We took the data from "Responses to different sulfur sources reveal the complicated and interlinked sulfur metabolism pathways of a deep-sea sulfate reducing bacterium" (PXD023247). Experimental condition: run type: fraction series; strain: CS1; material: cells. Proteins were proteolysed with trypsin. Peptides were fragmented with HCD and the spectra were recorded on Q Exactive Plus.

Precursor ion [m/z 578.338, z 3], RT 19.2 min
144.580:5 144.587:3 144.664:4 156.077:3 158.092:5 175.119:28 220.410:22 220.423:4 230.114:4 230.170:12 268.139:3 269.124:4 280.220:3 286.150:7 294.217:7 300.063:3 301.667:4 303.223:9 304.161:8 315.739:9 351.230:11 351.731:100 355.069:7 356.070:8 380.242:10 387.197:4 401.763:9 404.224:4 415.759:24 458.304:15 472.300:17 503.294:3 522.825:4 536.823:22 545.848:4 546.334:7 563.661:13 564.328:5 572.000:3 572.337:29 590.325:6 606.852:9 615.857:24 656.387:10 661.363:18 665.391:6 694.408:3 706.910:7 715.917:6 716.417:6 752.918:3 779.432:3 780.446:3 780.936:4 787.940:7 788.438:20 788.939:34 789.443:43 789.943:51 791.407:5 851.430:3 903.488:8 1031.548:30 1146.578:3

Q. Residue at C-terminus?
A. That is arginine (R).

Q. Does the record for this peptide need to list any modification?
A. Yes, the peptide is modified: a TMT 6/10/11-plex tag on the N-terminus and a TMT 6/10/11-plex tag on K1.

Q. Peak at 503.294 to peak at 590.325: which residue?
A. It works out to 87.031, which fits serine (S) (residue mass 87.032).

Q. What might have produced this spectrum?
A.
#1 [TMT6plex]-K[TMT6plex]DGAIEASVTQR (confidence 0.99)

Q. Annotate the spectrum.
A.
y1-NH3: 158.092
y1: 175.119
TQ internal: 230.114
intact tag: 230.170
y2-NH3: 286.150
b1²⁺: 294.217
b2²⁺: 351.731
b3²⁺: 380.242
y3-NH3: 387.197
y3: 404.224
b4²⁺: 415.759
b5²⁺: 472.300
y4: 503.294
b6²⁺: 536.823
b7²⁺: 572.337
y5: 590.325
b8-H2O²⁺: 606.852
b8²⁺: 615.857
b9-H2O²⁺: 656.387
y6: 661.363
b9²⁺: 665.391
b10-H2O²⁺: 706.910
b10²⁺: 715.917
b10²⁺ iso1: 716.417
y8: 903.488
y10: 1031.548
y11: 1146.578